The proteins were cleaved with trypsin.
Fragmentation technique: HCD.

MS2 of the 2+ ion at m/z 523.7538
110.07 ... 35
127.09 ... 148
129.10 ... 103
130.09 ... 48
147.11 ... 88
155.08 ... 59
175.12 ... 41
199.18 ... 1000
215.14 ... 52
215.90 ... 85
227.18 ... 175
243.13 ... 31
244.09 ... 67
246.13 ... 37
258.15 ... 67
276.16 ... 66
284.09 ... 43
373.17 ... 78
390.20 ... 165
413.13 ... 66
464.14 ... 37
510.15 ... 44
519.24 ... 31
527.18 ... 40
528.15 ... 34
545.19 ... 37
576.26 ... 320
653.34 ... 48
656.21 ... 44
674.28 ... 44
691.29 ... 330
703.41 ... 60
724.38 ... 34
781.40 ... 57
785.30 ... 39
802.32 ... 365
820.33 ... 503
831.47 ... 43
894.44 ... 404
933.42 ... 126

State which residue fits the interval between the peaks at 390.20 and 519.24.
The difference is 129.04, which corresponds to glutamate (E), residue mass 129.04.

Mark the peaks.
129.10 is y1-H2O; 130.09 is y1-NH3; 147.11 is y1; 199.18 is a2; 215.14 is internal IE-CO; 227.18 is b2; 243.13 is internal IE; 244.09 is internal EN; 258.15 is y2-H2O; 276.16 is y2; 373.17 is y3-NH3; 390.20 is y3; 519.24 is y4; 576.26 is y5; 691.29 is y6; 802.32 is y7-H2O; 820.33 is y7; 933.42 is y8

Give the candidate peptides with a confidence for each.
IIEN[Deamidated]GENEK (0.99)

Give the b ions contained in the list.
b2.